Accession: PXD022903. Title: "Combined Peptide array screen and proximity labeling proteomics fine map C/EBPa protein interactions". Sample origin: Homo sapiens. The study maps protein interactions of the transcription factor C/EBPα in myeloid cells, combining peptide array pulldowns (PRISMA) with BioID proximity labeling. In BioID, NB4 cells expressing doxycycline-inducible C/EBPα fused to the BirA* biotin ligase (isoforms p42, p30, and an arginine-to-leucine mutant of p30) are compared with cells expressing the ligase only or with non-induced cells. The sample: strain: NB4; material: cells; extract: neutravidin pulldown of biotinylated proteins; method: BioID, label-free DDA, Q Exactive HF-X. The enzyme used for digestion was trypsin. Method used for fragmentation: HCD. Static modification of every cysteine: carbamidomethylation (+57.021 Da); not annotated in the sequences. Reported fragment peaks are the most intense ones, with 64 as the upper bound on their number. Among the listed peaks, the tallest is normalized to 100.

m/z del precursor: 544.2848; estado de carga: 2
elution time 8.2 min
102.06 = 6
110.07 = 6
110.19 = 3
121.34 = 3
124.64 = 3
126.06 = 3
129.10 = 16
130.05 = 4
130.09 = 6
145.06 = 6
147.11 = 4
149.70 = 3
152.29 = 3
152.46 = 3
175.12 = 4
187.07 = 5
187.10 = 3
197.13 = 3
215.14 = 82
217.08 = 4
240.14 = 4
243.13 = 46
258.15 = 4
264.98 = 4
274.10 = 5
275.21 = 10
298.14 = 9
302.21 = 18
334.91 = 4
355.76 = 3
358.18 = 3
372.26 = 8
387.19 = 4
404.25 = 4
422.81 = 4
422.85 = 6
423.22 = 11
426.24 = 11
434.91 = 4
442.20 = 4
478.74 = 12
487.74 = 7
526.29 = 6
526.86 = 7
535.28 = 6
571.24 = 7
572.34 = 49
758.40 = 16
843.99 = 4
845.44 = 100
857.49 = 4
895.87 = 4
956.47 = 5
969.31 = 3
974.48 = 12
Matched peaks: 147.11 = y1 +K; 275.21 = y2 +K; 404.25 = y3 +E; 572.34 = y5 +PA; 758.40 = y7 +GE; 845.44 = y8 +S; 423.22 = y8²⁺; 974.48 = y9 +E; 487.74 = y9²⁺; 243.13 = b2 +LE; 387.19 = b4 +SG; 129.10 = y1-H2O; 130.09 = y1-NH3; 956.47 = y9-H2O; 478.74 = y9-H2O²⁺; 215.14 = a2; 535.28 = parent-H2O²⁺; 145.06 = internal SG; 187.07 = internal GE; 217.08 = internal ES; 240.14 = internal EK-H2O; 258.15 = internal EK; 274.10 = internal ESG; 298.14 = internal EPA; 426.24 = internal PAEK; 102.06 = immonium E
Putative IDs:
1. LESGEPAEKK | very high
Modified residues: none
Share of listed intensity explained: 77%
Bond coverage: 8 of 9
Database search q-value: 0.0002
Measured neutral mass: 1086.555 Da